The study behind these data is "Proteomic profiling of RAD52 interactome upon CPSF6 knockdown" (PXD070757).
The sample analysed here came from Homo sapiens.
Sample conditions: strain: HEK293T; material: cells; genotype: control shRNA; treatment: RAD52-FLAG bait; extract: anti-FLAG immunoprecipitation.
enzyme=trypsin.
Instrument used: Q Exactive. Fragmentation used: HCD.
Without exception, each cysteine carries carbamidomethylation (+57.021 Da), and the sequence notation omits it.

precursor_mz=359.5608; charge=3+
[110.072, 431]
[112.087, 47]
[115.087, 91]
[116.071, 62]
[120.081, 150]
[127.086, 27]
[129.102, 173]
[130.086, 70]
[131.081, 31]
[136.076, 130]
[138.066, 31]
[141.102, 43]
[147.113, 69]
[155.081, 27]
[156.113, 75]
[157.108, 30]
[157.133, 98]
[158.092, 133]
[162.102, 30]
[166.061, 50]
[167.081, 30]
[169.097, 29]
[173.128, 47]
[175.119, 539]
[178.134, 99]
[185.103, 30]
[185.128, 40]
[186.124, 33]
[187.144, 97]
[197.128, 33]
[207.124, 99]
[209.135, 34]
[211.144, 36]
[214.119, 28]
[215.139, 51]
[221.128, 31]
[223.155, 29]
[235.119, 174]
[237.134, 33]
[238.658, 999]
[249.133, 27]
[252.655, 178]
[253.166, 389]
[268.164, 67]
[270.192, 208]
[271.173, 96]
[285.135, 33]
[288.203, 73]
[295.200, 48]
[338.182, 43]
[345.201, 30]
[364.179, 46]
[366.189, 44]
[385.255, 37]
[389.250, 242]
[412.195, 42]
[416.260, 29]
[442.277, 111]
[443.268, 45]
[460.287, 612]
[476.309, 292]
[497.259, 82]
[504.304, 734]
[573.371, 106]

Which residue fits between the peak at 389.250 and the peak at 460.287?
The observed gap, 71.037, agrees with the residue mass of alanine (A), 71.037.

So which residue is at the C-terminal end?
Residue: arginine (R).

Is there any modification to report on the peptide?
No, none.

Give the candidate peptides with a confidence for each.
IRPHIATLR (high, 99%)

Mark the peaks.
504.304 → b4
460.287 → y4
175.119 → y1
110.072 → H immonium
253.166 → b2-17
476.309 → a4
389.250 → y3
270.192 → b2
252.655 → b4^2+
235.119 → int(PH)
158.092 → y1-17
442.277 → y4-18
573.371 → y5
207.124 → int(PH-28)
157.133 → int(IA-28)
187.144 → int(TL-28)
271.173 → y2-17
288.203 → y2
215.139 → int(TL)
112.087 → R-17 immonium
185.128 → int(IA)
197.128 → int(TL-18)
186.124 → y3-18^2+
157.108 → y1-18
127.086 → b2-17^2+

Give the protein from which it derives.
Pumilio homolog 1 (PUM1, Q14671), residues 1144 to 1152.

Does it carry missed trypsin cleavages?
No.

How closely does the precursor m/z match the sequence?
The calculated m/z equals 359.5611; accordingly, the error equals -0.8 ppm.

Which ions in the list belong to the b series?
b2 and b4.